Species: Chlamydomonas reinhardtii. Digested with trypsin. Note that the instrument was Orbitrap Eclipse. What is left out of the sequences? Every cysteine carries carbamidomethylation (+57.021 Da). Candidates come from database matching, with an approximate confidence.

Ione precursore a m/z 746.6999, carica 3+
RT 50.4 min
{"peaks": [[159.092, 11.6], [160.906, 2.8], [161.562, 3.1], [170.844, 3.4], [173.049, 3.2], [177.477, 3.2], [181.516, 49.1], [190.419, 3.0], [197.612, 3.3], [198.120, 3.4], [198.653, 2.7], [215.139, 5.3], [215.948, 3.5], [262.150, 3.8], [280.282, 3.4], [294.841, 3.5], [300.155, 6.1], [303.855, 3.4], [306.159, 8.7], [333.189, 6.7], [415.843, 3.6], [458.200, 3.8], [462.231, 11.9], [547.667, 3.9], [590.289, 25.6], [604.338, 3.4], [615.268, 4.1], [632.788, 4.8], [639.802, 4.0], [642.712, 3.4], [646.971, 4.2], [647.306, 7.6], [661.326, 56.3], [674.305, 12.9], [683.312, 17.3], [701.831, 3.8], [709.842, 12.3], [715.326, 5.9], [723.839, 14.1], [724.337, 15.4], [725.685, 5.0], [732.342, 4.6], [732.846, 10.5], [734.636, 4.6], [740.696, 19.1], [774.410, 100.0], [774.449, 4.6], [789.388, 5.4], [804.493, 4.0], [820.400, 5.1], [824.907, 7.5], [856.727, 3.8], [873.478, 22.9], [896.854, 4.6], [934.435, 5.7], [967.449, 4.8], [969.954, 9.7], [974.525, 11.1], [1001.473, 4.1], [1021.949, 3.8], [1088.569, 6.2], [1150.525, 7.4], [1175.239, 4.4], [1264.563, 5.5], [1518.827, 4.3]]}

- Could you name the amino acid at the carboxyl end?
  R = arginine.

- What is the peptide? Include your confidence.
  WPVKYEESMNTVLAQEASR (99%)

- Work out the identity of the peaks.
  W immonium (159.092) | y2 (262.150) | y3 (333.189) | y4 (462.231) | y5 (590.289) | b10^2 (632.788) | y6 (661.326) | b11-H2O^2 (674.305) | b11^2 (683.312) | b12-H2O^2 (723.839) | b12-NH3^2 (724.337) | b12^2 (732.846) | precursor-H2O^3 (740.696) | y7 (774.410) | b13^2 (789.388) | b14^2 (824.907) | y8 (873.478) | y9 (974.525) | b8-H2O (1001.473) | y10 (1088.569) | b9 (1150.525) | b10 (1264.563)